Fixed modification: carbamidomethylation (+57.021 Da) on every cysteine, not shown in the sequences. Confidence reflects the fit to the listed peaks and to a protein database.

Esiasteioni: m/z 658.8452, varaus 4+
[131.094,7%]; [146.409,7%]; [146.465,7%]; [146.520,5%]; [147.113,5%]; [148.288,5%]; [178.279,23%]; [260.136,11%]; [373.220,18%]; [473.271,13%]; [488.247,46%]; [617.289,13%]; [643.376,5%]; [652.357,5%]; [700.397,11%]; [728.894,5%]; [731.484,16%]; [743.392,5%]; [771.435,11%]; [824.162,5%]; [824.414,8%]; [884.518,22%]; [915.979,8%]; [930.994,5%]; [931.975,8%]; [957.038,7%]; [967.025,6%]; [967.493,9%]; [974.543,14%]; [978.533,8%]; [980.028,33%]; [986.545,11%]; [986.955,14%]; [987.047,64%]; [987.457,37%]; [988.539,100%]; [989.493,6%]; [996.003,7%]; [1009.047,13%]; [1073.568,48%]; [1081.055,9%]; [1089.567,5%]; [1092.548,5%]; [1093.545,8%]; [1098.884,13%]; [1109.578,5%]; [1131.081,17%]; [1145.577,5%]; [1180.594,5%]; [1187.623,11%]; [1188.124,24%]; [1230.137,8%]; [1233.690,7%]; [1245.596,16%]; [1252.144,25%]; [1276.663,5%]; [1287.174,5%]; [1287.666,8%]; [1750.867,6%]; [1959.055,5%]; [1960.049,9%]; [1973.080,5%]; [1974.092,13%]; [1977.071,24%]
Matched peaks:
mz,ion
147.113,y(1)
131.094,z(1)
260.136,z(2)
373.220,z(3)
488.247,z(4)
617.289,z(5)
931.975,z(15)++
967.493,z(16)++
996.003,z(17)++
1081.055,z(19)++
1145.577,z(20)++
473.271,c(4)
643.376,c(6)
700.397,c(7)
771.435,c(8)
884.518,c(9)
930.994,c(17)++
1009.047,c(18)++
1073.568,c(19)++
1131.081,c(20)++
1187.623,c(21)++
1252.144,c(22)++
1750.867,z(14)+H
1188.124,c(21)++ 13C
First choice: VLNEAVGALM(+15.99)YHTITLTREDLEK (very high)
Error: -2.3 ppm
Backbone bonds with an ion: 12 of 22
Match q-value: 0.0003
Species: Mus musculus
Order not fixed by the main ion series: V1-N3, A5-V6, M10-T17

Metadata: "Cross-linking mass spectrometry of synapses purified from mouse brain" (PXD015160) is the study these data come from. The sample under study is from Mus musculus. Sample details: material: hippocampal synaptosomes; treatment: DSSO cross-linking. Digest: trypsin. Fragmentation by ETD; spectra measured on LTQ Orbitrap.